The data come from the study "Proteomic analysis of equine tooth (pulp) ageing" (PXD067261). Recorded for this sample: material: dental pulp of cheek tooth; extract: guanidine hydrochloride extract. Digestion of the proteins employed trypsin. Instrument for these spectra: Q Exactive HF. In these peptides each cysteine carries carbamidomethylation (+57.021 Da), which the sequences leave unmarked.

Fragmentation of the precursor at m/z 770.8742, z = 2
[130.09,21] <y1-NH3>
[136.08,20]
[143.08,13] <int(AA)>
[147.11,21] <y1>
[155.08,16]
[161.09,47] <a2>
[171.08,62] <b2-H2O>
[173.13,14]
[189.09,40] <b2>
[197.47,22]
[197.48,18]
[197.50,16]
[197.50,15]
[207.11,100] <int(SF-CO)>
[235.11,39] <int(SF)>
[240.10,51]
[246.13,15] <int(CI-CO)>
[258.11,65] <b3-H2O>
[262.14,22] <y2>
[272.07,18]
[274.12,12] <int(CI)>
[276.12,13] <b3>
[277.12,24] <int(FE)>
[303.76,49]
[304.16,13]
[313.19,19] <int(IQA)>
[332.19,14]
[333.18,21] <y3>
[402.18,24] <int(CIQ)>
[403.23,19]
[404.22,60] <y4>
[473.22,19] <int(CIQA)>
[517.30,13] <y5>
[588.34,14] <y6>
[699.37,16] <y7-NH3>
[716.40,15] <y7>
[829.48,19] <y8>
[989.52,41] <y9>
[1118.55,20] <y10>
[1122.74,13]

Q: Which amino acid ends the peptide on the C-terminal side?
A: Lysine (K).

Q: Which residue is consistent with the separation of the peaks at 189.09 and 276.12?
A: A difference of 87.03 is observed; it matches serine (S), residue mass 87.03.

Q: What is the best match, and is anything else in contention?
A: TSSFECIQAIAAN[Deamidated]K (high, 99%)

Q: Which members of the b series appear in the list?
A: b2 and b3.